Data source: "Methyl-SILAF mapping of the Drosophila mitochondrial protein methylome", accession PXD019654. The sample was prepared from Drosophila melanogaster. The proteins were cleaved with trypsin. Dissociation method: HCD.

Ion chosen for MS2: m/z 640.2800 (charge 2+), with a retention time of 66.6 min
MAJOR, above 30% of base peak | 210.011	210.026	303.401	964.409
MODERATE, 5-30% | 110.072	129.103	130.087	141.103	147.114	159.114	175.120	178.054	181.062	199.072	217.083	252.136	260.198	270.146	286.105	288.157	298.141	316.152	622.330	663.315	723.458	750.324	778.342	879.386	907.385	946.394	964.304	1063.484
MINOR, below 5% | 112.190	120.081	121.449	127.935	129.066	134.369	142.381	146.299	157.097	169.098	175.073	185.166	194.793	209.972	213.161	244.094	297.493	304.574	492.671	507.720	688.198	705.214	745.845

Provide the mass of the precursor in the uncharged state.
M = (m/z − 1.00728) × 2 = 1278.545 Da.

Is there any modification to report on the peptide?
Yes. Modification(s): acetylation on the N-terminus and carbamidomethylation on C7.

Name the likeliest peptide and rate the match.
[+42.0106]-SSVGEDC[+57.0215]NELK
Confidence in the match: 99%

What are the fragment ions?
y8 964.409
b2-H2O 199.072
y6 778.342
y1-H2O 129.103
b3-H2O 298.141
y1 147.114
y7 907.385
y5 663.315
y8-H2O 946.394
y2 260.198
y1-NH3 130.087
b3 316.152
b2 217.083
a3 288.157
y9 1063.484

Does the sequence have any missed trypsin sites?
Zero.

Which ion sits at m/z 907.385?
Ion y7 is the peak at m/z 907.385: the last 7 residues (EDCNELK), charge 1+.

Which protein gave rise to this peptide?
TP53-regulated inhibitor of apoptosis 1 (Triap1, A1ZAX2), residues 2 to 12.